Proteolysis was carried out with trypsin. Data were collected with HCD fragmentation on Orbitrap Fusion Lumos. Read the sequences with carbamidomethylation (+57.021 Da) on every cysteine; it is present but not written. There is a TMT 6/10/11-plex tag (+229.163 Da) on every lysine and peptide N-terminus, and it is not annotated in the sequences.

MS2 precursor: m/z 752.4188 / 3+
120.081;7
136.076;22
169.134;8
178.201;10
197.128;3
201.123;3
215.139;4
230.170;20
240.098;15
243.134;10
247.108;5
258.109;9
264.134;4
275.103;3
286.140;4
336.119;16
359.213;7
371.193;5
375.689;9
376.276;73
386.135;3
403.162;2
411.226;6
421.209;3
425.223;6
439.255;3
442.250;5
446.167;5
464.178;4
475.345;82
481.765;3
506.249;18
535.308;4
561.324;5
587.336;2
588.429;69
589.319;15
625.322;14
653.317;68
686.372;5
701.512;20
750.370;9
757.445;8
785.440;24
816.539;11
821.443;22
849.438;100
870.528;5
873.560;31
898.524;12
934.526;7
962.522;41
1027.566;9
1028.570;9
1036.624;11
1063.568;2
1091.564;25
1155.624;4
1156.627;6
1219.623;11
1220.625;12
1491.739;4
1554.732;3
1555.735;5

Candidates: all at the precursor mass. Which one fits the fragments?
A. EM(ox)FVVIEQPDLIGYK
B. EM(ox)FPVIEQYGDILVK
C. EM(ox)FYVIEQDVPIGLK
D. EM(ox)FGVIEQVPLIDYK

B (EM(ox)FPVIEQYGDILVK). Matched fragment ions of the b and y series: 4 for A, 16 for B, 4 for C and 4 for D.

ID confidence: 0.99
Assignments: 849.438 (b5), 475.345 (y2), 376.276 (y1), 588.429 (y3), 653.317 (b3), 962.522 (b6), 873.560 (y6), 1091.564 (b7), 785.440 (b5-CH4SO), 136.076 (imm. Y), 821.443 (a5), 701.512 (y4), 230.170 (whole tag), 506.249 (b2), 336.119 (int(YGD)), 589.319 (b3-CH4SO), 240.098 (int(EQ-H2O)), 625.322 (a3), 898.524 (b6-CH4SO), 1220.625 (b8 isotope), 1036.624 (y7), 1219.623 (b8), 816.539 (y5), 243.134 (int(IE)), 1028.570 (b7-CH4SO isotope), 1027.566 (b7-CH4SO), 258.109 (int(EQ)), 750.370 (b4), 169.134 (int(PV-CO)), 934.526 (a6), 359.213 (b1), 120.081 (imm. F), 442.250 (b2-CH4SO), 686.372 (b4-CH4SO), 371.193 (int(IEQ)), 1155.624 (b8-CH4SO), 215.139 (int(IE-CO)), 286.140 (int(GDI)), 464.178 (int(QYGD)), 1554.732 (b11), 197.128 (int(PV)), 439.255 (int(PVIE)), 1063.568 (a7)